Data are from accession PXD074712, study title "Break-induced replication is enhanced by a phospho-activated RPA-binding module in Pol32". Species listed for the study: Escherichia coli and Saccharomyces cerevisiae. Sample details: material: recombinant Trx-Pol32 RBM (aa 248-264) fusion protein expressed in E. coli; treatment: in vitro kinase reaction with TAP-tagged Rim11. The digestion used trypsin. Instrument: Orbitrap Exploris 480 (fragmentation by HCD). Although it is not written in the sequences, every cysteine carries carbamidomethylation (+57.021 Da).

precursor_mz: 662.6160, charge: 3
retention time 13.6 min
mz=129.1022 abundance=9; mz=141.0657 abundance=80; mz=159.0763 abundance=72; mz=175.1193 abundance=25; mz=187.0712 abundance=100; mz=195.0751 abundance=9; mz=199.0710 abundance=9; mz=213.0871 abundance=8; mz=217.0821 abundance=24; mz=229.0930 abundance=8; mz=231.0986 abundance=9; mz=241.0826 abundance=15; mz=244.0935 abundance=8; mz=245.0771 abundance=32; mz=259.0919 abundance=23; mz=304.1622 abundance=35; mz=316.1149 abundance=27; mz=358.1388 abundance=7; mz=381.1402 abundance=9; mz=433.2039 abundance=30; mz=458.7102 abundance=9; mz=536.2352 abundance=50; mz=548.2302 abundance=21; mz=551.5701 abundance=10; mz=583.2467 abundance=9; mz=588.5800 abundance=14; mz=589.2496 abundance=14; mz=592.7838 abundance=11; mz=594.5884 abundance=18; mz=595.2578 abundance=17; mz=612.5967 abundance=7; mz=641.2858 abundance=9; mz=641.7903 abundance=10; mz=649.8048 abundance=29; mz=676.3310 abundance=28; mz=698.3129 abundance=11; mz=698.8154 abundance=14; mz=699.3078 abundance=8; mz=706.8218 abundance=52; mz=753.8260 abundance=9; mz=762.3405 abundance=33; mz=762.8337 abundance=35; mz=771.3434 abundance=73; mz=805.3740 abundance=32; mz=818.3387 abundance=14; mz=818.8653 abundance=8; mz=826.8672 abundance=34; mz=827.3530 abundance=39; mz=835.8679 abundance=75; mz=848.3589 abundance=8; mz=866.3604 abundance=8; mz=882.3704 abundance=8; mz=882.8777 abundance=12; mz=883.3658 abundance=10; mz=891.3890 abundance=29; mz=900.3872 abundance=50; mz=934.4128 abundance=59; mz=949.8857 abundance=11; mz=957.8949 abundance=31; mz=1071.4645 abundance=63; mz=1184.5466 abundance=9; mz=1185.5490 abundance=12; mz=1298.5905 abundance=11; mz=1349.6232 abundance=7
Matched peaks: 175.12 (y1 +R), 304.16 (y2 +E), 433.20 (y3 +E), 548.23 (y4 +D), 676.33 (y5 +K), 805.37 (y6 +E), 934.41 (y7 +E), 1071.46 (y8 +H), 536.24 (y8^2), 1184.55 (y9 +L), 592.78 (y9^2), 1298.59 (y10 +N), 649.80 (y10^2), 706.82 (y11^2 +N), 771.34 (y12^2 +E), 835.87 (y13^2 +E), 900.39 (y14^2 +E), 957.89 (y15^2 +D), 187.07 (b2 +AD), 316.11 (b3 +E), 458.71 (y7-H2O^2), 641.29 (y10-NH3^2), 698.31 (y11-NH3^2), 762.34 (y12-H2O^2), 762.83 (y12-NH3^2), 826.87 (y13-H2O^2), 827.35 (y13-NH3^2), 891.39 (y14-H2O^2), 159.08 (a2), 217.08 (int(DE-CO)), 229.09 (int(NN)), 231.10 (int(EE-CO)), 241.08 (int(EE-H2O)), 244.09 (int(EN)), 245.08 (int(DE)), 259.09 (int(EE)), 641.79 (y10-NH3^2 isotope), 698.82 (y11-NH3^2 isotope), 1185.55 (y9 isotope)
Peptide: ADEEENNLHEEKDEER 99%
Error: +0.8 ppm
Matched intensity: 79%
Residues the ladder does not order: none